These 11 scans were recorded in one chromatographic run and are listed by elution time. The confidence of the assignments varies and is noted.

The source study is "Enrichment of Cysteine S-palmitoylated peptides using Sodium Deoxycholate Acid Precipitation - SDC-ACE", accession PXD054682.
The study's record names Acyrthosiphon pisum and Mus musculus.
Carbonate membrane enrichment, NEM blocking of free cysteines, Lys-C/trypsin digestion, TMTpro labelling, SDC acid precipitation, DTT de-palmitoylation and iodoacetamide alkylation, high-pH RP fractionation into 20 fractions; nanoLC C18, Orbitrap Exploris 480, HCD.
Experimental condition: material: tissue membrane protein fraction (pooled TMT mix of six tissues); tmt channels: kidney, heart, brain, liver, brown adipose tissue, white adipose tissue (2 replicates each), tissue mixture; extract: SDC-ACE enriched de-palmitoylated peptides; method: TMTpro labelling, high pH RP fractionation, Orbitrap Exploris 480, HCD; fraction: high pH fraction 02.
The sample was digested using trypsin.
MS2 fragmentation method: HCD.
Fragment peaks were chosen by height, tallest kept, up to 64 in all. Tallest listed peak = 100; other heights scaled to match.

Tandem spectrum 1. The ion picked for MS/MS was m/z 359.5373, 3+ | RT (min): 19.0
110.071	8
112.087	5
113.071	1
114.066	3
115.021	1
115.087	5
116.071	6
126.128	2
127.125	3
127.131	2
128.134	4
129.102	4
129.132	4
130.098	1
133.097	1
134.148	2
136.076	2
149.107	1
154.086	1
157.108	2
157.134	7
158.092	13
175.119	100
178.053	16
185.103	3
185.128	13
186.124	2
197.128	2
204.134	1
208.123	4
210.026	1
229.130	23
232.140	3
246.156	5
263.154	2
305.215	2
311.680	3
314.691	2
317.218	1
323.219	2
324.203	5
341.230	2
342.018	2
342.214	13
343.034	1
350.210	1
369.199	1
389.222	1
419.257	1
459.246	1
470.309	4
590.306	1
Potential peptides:
1) RRYVETPR [0.30]
2) anything else [0.70]
What each peak is: immonium R-NH3 (112.087); immonium Y (136.076); b2^2+ (157.108); y1-NH3 (158.092); y1 (175.119); b3-NH3 (459.246)

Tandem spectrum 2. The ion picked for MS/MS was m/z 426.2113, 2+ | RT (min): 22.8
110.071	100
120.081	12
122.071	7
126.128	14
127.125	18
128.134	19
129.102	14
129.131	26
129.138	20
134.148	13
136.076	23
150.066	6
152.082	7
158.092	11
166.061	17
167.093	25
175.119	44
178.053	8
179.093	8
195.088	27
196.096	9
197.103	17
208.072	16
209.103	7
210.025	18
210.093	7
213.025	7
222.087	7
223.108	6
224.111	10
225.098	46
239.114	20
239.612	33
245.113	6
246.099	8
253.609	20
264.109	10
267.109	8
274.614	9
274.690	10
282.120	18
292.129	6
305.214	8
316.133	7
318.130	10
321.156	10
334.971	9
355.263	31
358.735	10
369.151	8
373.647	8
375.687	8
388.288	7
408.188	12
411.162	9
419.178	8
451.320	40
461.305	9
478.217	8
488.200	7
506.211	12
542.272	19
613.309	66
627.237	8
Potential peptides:
1) THAGFYR [0.95]
What each peak is: immonium H (110.071); immonium F (120.081); immonium Y (136.076); y1-NH3 (158.092); y1 (175.119); b2 (239.114); y2-NH3 (321.156); y6^2+ (375.687); y4 (542.272); y5 (613.309)

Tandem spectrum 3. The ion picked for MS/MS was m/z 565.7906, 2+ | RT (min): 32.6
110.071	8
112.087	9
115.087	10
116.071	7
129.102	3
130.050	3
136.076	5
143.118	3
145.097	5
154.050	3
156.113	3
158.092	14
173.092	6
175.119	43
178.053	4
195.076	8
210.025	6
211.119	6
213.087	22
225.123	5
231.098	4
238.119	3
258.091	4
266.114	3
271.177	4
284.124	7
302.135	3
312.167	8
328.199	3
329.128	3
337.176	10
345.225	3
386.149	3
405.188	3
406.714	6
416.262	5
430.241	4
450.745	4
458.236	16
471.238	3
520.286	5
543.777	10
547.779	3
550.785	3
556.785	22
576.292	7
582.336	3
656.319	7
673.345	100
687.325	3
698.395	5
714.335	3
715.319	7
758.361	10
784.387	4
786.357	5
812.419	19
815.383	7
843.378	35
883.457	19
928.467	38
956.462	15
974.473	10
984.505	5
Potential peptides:
1) (ac)-STARPC(cam)AGLR [0.99]
What each peak is: immonium R-NH3 (112.087); b1 (130.050); internal-TA-CO (145.097); y1-NH3 (158.092); internal-TA (173.092); y1 (175.119); b2-H2O (213.087); b2 (231.098); internal-PC(cam) (258.091); y2-NH3 (271.177); b3-H2O (284.124); b3 (302.135); y3-NH3 (328.199); internal-PC(cam)A (329.128); y6^2+ (337.176); y3 (345.225); internal-PC(cam)AG (386.149); y7-NH3^2+ (406.714); y4 (416.262); a4 (430.241); y8^2+ (450.745); b4 (458.236); parent-H2O^2+ (556.785); y5 (576.292); y6-NH3 (656.319); y6 (673.345); a6 (687.325); b6 (715.319); a7 (758.361); b7 (786.357); y7-NH3 (812.419); a8 (815.383); b8 (843.378); y8-NH3 (883.457); a9 (928.467); b9 (956.462); y9-NH3 (984.505)

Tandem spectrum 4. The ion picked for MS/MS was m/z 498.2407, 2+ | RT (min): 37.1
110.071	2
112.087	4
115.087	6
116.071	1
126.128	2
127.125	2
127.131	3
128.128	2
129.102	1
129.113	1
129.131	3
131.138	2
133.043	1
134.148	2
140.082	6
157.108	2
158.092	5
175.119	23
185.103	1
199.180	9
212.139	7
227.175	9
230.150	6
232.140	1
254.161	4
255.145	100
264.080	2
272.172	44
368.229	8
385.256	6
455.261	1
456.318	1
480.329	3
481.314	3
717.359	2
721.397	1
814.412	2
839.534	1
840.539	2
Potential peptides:
1) C(cam)NSNFVVR [0.90]
What each peak is: immonium R-NH3 (112.087); immonium R (129.113); a1 (133.043); y1-H2O (157.108); y1-NH3 (158.092); y1 (175.119); y6 (721.397)

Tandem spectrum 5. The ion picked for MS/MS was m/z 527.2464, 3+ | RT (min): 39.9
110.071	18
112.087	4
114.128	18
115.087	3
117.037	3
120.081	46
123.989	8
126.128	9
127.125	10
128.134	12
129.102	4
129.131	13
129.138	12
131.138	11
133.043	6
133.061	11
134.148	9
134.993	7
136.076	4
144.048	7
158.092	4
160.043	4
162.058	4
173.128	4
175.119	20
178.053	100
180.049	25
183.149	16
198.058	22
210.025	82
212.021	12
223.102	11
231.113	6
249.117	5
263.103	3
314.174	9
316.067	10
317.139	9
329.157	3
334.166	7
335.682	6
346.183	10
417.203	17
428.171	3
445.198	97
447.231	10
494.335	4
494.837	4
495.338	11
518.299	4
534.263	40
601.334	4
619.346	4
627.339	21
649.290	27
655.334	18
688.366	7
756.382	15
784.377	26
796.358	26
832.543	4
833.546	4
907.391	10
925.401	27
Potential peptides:
1) RC(cam)QPIEFDSTGNR [0.99]
What each peak is: immonium R-NH3 (112.087); immonium F (120.081); immonium C(cam) (133.043); y1-NH3 (158.092); y1 (175.119); b3^2+ (223.102); internal-FD (263.103); b2 (317.139); y3-NH3 (329.157); y3 (346.183); a3 (417.203); b3-NH3 (428.171); b3 (445.198); y4 (447.231); y5 (534.263); a5 (627.339); y6 (649.290); b5 (655.334); a6 (756.382); b6 (784.377); y7 (796.358); y8-H2O (907.391); y8 (925.401)

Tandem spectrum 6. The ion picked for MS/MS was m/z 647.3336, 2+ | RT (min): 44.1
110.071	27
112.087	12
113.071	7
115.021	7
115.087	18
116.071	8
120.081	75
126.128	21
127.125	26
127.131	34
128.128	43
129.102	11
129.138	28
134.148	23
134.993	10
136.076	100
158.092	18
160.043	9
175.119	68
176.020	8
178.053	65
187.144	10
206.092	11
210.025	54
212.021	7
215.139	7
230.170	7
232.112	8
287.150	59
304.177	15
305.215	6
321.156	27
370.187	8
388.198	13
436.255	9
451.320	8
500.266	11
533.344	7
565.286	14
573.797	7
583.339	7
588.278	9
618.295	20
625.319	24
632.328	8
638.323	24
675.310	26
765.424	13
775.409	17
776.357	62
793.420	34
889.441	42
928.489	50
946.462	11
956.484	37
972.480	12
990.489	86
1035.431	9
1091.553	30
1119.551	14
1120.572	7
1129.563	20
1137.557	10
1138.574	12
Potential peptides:
1) FRTITSSYYR [0.99]
What each peak is: immonium R-NH3 (112.087); immonium F (120.081); immonium Y (136.076); y1-NH3 (158.092); y1 (175.119); internal-TI-CO (187.144); internal-TI (215.139); b2-NH3 (287.150); b2 (304.177); y2-NH3 (321.156); b3-NH3 (388.198); y9-NH3^2+ (565.286); y9^2+ (573.797); y4 (588.278); parent-H2O^2+ (638.323); y5 (675.310); a7 (765.424); b7-H2O (775.409); y6 (776.357); b7 (793.420); y7 (889.441); a8 (928.489); b8 (956.484); y8-H2O (972.480); y8 (990.489); a9 (1091.553); b9 (1119.551); y9-NH3 (1129.563)

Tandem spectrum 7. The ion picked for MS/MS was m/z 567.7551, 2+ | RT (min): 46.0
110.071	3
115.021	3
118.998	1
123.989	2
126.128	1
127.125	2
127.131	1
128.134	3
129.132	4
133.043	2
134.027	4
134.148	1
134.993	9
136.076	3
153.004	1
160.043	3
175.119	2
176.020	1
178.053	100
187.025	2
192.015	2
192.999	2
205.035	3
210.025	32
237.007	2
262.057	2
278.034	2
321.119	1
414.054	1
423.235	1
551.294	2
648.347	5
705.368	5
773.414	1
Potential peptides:
1) (pyro)-QASC(cam)GPGAFTR [0.90]
What each peak is: immonium C(cam) (133.043); y1 (175.119); y3 (423.235); y5 (551.294); y6 (648.347); y7 (705.368)

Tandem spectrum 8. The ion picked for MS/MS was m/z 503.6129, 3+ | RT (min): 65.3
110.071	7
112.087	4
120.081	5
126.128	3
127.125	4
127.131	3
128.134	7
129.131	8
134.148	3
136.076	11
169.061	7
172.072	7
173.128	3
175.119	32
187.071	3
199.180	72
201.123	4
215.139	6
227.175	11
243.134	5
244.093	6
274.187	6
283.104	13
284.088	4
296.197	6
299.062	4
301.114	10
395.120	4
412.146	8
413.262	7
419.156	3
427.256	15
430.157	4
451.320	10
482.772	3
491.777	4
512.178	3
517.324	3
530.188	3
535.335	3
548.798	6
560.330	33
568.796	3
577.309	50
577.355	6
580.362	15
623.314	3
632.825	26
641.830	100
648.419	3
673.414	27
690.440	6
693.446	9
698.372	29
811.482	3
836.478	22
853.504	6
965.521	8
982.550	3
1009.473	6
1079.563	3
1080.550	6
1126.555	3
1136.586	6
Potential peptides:
1) LIEGNEYIFRVR [0.99]
What each peak is: immonium R-NH3 (112.087); immonium F (120.081); immonium Y (136.076); internal-EG-H2O (169.061); internal-GN (172.072); y1 (175.119); internal-EG (187.071); a2 (199.180); internal-IE-CO (215.139); b2 (227.175); internal-IE (243.134); internal-NE (244.093); y2 (274.187); internal-EGN-H2O (283.104); internal-EGN (301.114); y3-NH3 (413.262); y6^2+ (427.256); internal-EGNE (430.157); y7-H2O^2+ (482.772); y7^2+ (491.777); y8^2+ (548.798); y4-NH3 (560.330); y9-NH3^2+ (568.796); y9^2+ (577.309); y4 (577.355); y10-H2O^2+ (632.825); y10^2+ (641.830); y5-NH3 (673.414); y5 (690.440); y11^2+ (698.372); y6-NH3 (836.478); y6 (853.504); y7-NH3 (965.521); y7 (982.550); y8-NH3 (1079.563); y9-NH3 (1136.586)

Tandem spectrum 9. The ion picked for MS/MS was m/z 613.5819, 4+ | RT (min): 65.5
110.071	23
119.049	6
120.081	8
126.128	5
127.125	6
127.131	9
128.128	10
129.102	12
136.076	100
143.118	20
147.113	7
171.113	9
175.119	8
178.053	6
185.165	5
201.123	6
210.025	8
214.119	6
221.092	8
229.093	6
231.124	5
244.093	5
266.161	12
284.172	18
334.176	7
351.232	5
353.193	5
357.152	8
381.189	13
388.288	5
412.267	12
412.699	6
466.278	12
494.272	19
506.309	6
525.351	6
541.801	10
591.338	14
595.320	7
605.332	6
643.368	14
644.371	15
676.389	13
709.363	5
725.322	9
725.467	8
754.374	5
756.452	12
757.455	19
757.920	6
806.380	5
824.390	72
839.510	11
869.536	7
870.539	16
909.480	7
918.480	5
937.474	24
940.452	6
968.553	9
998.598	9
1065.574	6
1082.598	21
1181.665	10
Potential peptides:
1) VGSHITGGDIYGIVNENSLIKHK [0.99]
What each peak is: immonium H (110.071); a2 (129.102); immonium Y (136.076); internal-GI-CO (143.118); y1 (147.113); internal-GI (171.113); internal-SL (201.123); internal-VN (214.119); internal-YG (221.092); internal-NE (244.093); y2-H2O (266.161); y2 (284.172); internal-IYG (334.176); a4 (353.193); b4 (381.189); y3 (412.267); b9^2+ (412.699); a5 (466.278); b5 (494.272); y4 (525.351); y9^2+ (541.801); y10^2+ (591.338); b6 (595.320); y12^2+ (676.389); b8 (709.363); y6 (725.467); y13^2+ (757.920); b9-H2O (806.380); b9 (824.390); y7 (839.510); a10 (909.480); b10 (937.474); y8 (968.553); y9-NH3 (1065.574); y9 (1082.598); y10 (1181.665)

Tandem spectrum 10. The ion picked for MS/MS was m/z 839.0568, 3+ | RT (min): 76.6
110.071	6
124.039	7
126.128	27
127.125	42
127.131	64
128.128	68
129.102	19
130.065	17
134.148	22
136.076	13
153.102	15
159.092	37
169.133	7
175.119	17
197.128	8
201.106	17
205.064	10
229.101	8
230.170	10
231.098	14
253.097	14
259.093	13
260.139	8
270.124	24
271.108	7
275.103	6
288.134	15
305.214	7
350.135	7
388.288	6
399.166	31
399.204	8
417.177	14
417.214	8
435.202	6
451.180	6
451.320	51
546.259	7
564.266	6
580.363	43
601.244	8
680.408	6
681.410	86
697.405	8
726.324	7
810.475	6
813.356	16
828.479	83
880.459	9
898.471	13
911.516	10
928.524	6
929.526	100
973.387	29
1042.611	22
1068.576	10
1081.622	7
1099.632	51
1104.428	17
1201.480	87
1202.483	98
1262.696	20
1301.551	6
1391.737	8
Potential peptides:
1) EEIKPVMALGM(ox)VPMC(cam)SYQMER [0.99]
What each peak is: immonium Y (136.076); y1 (175.119); a2 (231.098); b2 (259.093); y3 (435.202); y9^2+ (601.244); y5 (726.324); y6 (813.356); b8-H2O (880.459); b8 (898.471); y7 (973.387); b10 (1068.576); y8 (1104.428); y9 (1201.480); y9 13C (1202.483)

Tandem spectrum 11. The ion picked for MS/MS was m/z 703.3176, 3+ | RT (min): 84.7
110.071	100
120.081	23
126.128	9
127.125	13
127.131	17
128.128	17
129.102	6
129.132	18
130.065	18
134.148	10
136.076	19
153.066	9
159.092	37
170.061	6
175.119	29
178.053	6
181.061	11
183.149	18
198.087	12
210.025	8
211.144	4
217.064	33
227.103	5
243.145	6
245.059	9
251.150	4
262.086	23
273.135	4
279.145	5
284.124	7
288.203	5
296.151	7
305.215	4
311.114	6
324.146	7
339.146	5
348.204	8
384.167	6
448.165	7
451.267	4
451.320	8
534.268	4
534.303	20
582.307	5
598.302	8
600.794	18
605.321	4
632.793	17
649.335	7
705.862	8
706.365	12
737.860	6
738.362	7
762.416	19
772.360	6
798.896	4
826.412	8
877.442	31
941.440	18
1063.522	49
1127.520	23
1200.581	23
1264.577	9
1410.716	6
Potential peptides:
1) M(ox)NWGEPIHWDLDM(ox)YIR [0.99]
What each peak is: immonium H (110.071); immonium Y (136.076); immonium W (159.092); y1 (175.119); b2-CH4SO (198.087); b2-NH3 (245.059); b2 (262.086); internal-GEP (284.124); y2 (288.203); internal-PIH (348.204); b3-CH4SO (384.167); b3 (448.165); y3 (451.267); y4-CH4SO (534.303); y4 (598.302); y9-CH4SO^2+ (600.794); y9^2+ (632.793); y5-CH4SO (649.335); y11-CH4SO^2+ (705.862); y11-CH4SO^2+ 13C (706.365); y11^2+ (737.860); y11^2+ 13C (738.362); y6-CH4SO (762.416); y6 (826.412); y7-CH4SO (877.442); y7 (941.440); y8-CH4SO (1063.522); y8 (1127.520); y9-CH4SO (1200.581); y9 (1264.577); y11-CH4SO (1410.716)